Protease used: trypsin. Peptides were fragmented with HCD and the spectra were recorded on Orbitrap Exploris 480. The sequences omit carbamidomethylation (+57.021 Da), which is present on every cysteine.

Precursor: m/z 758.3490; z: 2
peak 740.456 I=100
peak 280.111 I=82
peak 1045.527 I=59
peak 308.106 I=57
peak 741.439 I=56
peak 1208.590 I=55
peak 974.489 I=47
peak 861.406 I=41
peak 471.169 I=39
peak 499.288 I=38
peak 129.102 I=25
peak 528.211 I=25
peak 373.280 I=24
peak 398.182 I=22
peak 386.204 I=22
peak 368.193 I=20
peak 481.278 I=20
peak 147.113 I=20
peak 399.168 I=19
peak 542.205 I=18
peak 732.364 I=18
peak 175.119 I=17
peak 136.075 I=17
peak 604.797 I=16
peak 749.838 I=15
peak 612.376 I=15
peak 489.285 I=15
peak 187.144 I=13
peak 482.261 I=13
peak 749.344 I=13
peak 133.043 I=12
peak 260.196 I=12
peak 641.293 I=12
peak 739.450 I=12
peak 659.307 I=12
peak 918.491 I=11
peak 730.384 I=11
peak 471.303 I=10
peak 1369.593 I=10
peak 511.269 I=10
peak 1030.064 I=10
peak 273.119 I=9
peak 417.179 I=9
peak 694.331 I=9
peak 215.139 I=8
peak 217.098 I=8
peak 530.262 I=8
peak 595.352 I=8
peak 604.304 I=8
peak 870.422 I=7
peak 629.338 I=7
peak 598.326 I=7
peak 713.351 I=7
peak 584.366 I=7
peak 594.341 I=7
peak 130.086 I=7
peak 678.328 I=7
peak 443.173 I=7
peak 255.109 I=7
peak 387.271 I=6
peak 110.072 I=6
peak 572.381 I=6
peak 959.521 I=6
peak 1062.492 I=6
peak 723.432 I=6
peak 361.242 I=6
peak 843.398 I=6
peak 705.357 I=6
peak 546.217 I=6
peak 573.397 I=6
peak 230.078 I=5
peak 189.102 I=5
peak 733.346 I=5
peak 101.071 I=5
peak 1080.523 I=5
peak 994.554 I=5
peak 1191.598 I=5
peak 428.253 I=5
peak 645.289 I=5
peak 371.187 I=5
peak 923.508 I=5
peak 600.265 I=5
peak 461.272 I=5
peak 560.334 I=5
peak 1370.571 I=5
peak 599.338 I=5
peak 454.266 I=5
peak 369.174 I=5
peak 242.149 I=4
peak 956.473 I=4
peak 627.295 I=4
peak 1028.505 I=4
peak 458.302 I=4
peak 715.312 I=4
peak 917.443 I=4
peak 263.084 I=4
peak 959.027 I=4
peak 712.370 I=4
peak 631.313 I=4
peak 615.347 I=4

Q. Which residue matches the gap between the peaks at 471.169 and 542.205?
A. Taking the difference yields 71.036, in agreement with alanine (A), residue mass 71.037.

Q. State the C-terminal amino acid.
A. K, that is, lysine.

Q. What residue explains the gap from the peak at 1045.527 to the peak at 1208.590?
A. The peaks are 163.063 apart, matching tyrosine (Y) with residue mass 163.063.

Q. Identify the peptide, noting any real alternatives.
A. CFYALEQDRADK (0.99)

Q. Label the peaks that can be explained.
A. 147.113 (y1), 604.304 (y5), 732.364 (y6), 861.406 (y7), 974.489 (y8), 1045.527 (y9), 1208.590 (y10), 604.797 (y10(2+)), 678.328 (y11(2+)), 308.106 (b2), 471.169 (b3), 542.205 (b4), 1369.593 (b11), 129.102 (y1-18), 130.086 (y1-17), 843.398 (y7-18), 956.473 (y8-18), 1028.505 (y9-17), 133.043 (a1), 280.111 (a2), 443.173 (a3), 749.344 (precursor-18(2+)), 749.838 (precursor-17(2+)), 101.071 (Imm-Q), 136.075 (Imm-Y)

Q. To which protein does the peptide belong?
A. V-type ATP synthase alpha chain (atpA_2, A0A174Q7X8, Bacteroides thetaiotaomicron), residues 412 to 423 (other genes whose proteins hold it: 4).